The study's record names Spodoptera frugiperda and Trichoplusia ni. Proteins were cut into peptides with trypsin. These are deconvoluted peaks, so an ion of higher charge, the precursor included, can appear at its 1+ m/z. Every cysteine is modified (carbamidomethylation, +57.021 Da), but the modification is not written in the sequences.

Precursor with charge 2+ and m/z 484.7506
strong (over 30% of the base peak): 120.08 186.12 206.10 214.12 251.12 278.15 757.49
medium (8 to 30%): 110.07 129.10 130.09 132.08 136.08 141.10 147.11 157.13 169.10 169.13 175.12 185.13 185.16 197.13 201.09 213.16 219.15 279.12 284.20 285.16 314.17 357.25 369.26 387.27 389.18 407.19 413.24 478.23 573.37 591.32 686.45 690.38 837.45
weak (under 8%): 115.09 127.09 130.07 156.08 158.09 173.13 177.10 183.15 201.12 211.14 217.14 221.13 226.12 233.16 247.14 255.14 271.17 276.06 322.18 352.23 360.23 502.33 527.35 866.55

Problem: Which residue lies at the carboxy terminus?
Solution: Lysine, i.e. K.

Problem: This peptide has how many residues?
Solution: Peptide length = 8 residues.

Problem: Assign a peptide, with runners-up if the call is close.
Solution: MFVLAEMK
Match probability: 99%

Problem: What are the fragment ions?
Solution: {"imm(F)": 120.08, "y1-18": 129.10, "y1-17": 130.09, "y1": 147.11, "a2": 251.12, "y2": 278.15, "b2": 279.12, "int(VLA)": 284.20, "int(LAE)": 314.17, "int(FVL)": 360.23, "y3-18": 389.18, "y3": 407.19, "int(VLAE)": 413.24, "y4": 478.23, "y5": 591.32, "y6": 690.38, "y7": 837.45}

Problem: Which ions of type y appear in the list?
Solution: y1, y2, y3, y4, y5, y6 and y7.

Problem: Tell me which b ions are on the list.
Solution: b2.

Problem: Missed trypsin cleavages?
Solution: No missed cleavages.

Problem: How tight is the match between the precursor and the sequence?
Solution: The m/z calculates to 484.7508, so the error is -0.5 ppm.